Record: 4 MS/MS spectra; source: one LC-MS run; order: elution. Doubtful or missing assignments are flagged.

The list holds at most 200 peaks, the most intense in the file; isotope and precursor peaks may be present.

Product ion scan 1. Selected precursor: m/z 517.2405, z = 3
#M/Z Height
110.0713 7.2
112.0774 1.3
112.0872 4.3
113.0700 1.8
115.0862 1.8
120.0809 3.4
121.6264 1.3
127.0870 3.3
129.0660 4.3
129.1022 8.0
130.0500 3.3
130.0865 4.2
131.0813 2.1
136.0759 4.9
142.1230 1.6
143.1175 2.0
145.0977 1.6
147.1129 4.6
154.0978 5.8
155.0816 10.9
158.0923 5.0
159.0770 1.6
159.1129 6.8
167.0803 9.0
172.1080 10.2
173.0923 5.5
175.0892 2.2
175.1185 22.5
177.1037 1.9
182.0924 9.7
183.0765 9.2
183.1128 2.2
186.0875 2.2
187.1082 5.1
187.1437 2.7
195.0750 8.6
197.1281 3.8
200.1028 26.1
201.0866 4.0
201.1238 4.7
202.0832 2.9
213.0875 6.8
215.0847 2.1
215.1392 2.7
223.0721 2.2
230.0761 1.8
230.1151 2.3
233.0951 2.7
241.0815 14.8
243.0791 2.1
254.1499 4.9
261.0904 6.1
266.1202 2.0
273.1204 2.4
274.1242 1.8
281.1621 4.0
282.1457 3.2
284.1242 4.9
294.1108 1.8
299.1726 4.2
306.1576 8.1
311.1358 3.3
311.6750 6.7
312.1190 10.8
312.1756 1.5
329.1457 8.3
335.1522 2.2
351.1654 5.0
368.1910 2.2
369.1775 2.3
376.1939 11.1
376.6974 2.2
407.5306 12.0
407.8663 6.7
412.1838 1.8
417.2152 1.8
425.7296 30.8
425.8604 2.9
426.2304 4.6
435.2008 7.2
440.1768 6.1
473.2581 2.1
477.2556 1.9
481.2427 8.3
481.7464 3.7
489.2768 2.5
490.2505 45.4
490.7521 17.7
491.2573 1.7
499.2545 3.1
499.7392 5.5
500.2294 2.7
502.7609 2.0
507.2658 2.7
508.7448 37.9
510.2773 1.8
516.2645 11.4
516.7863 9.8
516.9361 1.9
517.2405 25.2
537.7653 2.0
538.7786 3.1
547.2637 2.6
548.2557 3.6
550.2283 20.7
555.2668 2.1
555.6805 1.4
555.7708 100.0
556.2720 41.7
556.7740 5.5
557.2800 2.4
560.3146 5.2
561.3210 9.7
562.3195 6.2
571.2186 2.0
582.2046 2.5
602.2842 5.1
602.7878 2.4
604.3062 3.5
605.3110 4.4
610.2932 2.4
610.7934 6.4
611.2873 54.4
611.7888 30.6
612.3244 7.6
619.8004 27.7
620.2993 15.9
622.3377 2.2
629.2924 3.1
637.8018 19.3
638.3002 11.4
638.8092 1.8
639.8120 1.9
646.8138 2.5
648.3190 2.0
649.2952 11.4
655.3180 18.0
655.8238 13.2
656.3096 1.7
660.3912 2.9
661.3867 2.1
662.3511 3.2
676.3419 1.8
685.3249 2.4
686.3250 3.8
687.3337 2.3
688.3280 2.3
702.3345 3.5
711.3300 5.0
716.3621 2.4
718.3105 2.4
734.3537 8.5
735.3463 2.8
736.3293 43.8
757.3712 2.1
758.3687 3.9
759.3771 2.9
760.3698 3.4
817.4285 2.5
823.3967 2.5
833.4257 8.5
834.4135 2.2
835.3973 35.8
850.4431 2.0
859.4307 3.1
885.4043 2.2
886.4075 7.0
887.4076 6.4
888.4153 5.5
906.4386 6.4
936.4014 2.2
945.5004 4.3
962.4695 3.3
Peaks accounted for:
- y8 2+, 555.7708
- y9-NH3 2+, 611.2873
- y7 2+, 490.2505
- y8 2+ M+1, 556.2720
- y6 2+, 425.7296
- y9-NH3 2+ M+1, 611.7888
- y9 2+, 619.8004
- internal AQ, 200.1028
- p 3+, 517.2405
- y1, 175.1185
- y10 2+, 655.3180
- y7 2+ M+1, 490.7521
- y9 2+ M+1, 620.2993
- b2, 241.0815
- y10 2+ M+1, 655.8238
- y5 2+, 376.1939
- internal E[-18.0106]A-CO, 155.0816
- b3, 312.1190
- internal AQ-CO, 172.1080
- internal E[-18.0106]A, 183.0765
- y6-NH3, 833.4257
- y5-NH3, 734.3537
- y7-H2O 2+, 481.2427
- a2, 213.0875
- y4 2+, 311.6750
- y9-H2O 2+, 610.7934
- b4, 440.1768
- internal ME, 261.0904
- y8 2+ M+2, 556.7740
- y1-NH3, 158.0923
- imm(Y), 136.0759
- a3, 284.1242
- y6 2+ M+1, 426.2304
- y4-NH3, 605.3110
- imm(R-NH3), 112.0872
- y7-H2O 2+ M+1, 481.7464
- y7-NH3, 962.4695
- internal E[-18.0106]AQ, 311.1358
- internal ME-CO, 233.0951
- y8 2+ M+3, 557.2800
- b2-H2O, 223.0721
- y4, 622.3377
- y5 2+ M+1, 376.6974
- internal ME-H2O, 243.0791
- b5, 571.2186
- y3-NH3, 477.2556
- b3-H2O, 294.1108
- a4, 412.1838
- y6-NH3 2+, 417.2152
- y7 2+ M+2, 491.2573
- y4 2+ M+1, 312.1756
Suggested sequence: EE[-18.0106]AQMEVEQYRR
Probability correct: 50%
Other contenders: E[-18.0106]EAQMEVEQYRR, 35%
The doubt is over which residue is modified.

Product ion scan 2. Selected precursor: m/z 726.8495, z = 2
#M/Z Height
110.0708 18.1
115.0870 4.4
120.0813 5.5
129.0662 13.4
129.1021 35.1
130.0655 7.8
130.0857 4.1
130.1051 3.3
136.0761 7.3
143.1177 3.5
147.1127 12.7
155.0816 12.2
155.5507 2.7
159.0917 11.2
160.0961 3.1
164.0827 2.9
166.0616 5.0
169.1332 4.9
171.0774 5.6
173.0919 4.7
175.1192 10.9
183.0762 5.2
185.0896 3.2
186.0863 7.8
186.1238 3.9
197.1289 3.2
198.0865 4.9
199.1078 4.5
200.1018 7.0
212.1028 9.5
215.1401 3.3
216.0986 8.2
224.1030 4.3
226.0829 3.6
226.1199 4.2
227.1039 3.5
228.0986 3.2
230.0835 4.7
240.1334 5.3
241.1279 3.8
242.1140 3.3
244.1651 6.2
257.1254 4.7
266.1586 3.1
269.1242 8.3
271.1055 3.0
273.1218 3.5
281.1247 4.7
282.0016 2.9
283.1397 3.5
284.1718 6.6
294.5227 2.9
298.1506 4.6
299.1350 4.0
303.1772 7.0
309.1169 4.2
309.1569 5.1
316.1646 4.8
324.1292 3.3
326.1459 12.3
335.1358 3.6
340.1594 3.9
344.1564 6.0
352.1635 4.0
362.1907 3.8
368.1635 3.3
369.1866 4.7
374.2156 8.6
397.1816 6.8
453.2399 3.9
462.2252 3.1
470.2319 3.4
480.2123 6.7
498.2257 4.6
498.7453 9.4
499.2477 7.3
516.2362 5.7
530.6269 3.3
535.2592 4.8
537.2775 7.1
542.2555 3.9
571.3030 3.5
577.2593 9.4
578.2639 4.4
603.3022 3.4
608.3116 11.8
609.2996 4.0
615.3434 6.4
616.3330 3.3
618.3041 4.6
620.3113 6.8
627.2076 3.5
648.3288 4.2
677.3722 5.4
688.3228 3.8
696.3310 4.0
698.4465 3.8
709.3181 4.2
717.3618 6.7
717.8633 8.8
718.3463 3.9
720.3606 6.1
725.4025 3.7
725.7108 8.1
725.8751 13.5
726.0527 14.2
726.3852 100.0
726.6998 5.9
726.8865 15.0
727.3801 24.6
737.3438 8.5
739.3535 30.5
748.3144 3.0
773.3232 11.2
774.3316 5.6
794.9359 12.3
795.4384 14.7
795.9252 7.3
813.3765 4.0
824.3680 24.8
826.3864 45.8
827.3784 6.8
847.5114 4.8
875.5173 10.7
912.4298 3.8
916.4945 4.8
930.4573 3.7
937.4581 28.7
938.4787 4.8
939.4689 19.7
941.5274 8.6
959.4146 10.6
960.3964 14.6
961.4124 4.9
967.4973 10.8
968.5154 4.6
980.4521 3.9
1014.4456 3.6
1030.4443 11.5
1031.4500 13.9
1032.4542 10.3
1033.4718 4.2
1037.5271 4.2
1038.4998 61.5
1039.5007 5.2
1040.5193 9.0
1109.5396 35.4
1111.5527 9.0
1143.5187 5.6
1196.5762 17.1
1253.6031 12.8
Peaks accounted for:
- y10, 1038.4998
- y11, 1109.5396
- y9, 937.4581
- y8, 824.3680
- y12, 1196.5762
- b2, 129.0662
- y13, 1253.6031
- b5-H2O, 326.1459
- y6, 608.3116
- y1, 175.1192
- y4, 374.2156
- internal AGS, 216.0986
- internal GAG, 186.0863
- imm(Y), 136.0761
- y5, 537.2775
- y3, 303.1772
- b3, 200.1018
- b10-H2O, 827.3784
- b6-H2O, 397.1816
- b5, 344.1564
- b7, 516.2362
- y10 M+1, 1039.5007
- internal AGS-H2O, 198.0865
- b4, 257.1254
- y13-H2O 2+, 618.3041
- b7-H2O, 498.2257
- p-NH3 2+, 718.3463
- internal GAGS, 273.1218
Suggested sequence: AGAGSATLS[-18.0106]M[+15.9949]AYAGAR
Probability correct: 90%

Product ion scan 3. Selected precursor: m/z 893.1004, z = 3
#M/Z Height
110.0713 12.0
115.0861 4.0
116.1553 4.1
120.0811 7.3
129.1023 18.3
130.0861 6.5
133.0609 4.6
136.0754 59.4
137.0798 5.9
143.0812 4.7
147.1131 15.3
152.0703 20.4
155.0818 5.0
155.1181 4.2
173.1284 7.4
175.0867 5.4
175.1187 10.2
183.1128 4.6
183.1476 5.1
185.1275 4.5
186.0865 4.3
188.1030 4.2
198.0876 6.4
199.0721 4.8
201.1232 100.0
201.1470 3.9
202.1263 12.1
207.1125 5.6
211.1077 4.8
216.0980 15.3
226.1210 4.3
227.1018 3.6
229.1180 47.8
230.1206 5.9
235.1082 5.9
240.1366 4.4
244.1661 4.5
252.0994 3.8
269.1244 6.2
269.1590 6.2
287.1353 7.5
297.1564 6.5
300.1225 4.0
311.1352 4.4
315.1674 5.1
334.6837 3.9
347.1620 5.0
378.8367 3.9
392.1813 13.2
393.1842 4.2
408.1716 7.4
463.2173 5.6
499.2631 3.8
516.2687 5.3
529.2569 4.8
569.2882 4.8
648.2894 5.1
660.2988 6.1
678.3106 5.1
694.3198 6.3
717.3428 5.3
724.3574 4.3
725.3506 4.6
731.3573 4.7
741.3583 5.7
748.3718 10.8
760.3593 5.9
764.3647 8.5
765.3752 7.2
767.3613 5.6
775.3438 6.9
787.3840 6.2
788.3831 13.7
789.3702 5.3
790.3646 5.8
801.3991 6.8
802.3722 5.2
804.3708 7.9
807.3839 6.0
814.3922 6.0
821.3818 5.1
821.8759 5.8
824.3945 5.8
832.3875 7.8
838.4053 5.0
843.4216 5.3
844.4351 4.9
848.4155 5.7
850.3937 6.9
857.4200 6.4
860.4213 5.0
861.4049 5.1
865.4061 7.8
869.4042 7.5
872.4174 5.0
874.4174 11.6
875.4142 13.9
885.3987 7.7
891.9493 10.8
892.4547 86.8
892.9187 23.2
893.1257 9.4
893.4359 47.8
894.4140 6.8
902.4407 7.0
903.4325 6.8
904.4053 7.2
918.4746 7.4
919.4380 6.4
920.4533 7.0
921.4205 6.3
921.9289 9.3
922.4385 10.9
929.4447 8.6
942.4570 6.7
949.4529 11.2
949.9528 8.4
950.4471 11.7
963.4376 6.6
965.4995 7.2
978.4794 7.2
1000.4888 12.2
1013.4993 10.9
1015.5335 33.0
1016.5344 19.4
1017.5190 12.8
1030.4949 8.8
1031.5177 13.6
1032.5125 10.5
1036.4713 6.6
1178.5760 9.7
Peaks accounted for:
- a2, 201.1232
- imm(Y), 136.0754
- b2, 229.1180
- y1-H2O, 129.1023
- y1, 147.1131
- internal GGT, 216.0980
- b3, 392.1813
- a2 M+1, 202.1263
- y17 2+, 950.4471
- y6, 748.3718
- y16-NH3 2+, 885.3987
- internal ANT, 287.1353
- y15 2+, 850.3937
- y1-NH3, 130.0861
- internal NTV-H2O, 297.1564
- internal GGT-H2O, 198.0876
- internal ANT-H2O, 269.1244
- b6-H2O, 660.2988
- imm(Y) M+1, 137.0798
- b7-NH3, 760.3593
- b2 M+1, 230.1206
- y14 2+, 821.8759
- b4, 463.2173
- b6, 678.3106
- internal NTV, 315.1674
- b2-H2O, 211.1077
- y6-NH3, 731.3573
- b3 M+1, 393.1842
Suggested sequence: DLYANTVLSGGTTM[+15.9949]YPDIADRMQK via the M+1 peak
Probability correct: 70%
Other contenders: DLYANTVLSGGTTMYPDIADRM[+15.9949]QK via the M+1 peak, 15%
The doubt is over which residue is modified.

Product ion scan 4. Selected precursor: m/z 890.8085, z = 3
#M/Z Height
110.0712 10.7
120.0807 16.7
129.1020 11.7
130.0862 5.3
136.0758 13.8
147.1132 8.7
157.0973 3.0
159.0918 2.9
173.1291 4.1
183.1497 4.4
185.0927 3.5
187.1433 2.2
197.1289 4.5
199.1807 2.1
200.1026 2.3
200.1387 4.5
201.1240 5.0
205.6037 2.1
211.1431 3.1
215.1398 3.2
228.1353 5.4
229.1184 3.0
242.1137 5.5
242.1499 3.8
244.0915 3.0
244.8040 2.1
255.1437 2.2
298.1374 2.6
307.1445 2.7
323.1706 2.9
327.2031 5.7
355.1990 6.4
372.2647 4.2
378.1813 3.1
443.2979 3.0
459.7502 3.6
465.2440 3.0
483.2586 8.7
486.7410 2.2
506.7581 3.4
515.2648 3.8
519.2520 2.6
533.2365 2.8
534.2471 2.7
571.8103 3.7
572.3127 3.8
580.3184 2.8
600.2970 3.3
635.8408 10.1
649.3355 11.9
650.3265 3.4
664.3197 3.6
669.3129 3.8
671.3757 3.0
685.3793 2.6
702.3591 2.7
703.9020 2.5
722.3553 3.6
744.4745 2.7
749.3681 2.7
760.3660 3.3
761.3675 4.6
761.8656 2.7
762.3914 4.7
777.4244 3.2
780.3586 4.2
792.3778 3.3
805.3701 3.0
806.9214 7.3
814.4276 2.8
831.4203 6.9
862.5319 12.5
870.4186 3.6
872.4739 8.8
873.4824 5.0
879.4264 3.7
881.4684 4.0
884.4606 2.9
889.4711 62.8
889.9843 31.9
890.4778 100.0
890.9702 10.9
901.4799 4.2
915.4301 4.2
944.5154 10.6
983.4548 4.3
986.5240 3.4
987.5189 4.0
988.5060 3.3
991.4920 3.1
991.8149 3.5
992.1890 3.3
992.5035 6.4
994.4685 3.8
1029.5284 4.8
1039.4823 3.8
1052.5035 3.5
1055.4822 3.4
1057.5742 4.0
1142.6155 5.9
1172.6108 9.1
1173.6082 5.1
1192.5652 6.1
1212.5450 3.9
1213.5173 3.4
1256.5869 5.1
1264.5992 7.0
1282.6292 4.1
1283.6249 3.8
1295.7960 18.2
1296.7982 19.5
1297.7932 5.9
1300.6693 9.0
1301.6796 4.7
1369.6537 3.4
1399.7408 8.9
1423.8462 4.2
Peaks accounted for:
- p 3+, 890.4778
- y1-H2O, 129.1020
- y8, 944.5154
- b11 2+, 635.8408
- y10, 1172.6108
- y11, 1300.6693
- y12, 1399.7408
- y1, 147.1132
- b14 2+, 806.9214
- y7, 831.4203
- b10, 1142.6155
- y1-NH3, 130.0862
- y10 M+1, 1173.6082
- a8, 873.4824
- b9, 1029.5284
- y11 M+1, 1301.6796
- b8, 901.4799
- y9, 1057.5742
- b9 2+, 515.2648
- b5, 572.3127
- b10 2+, 571.8103
- b9-NH3 2+, 506.7581
- p-H2O 3+, 884.4606
- b12 2+, 685.3793
Suggested sequence: RASKEESLQIQVQDILEQNEALK via the M+1 peak
Probability correct: 98%

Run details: The study's record names Homo sapiens and Mus musculus. Sample details: strain: C57BL/6; material: cerebellum; genotype: wild type; extract: whole tissue lysate (8 M urea); method: Orbitrap Exploris 480. Digestion of the proteins employed trypsin. The fragmentation method was HCD.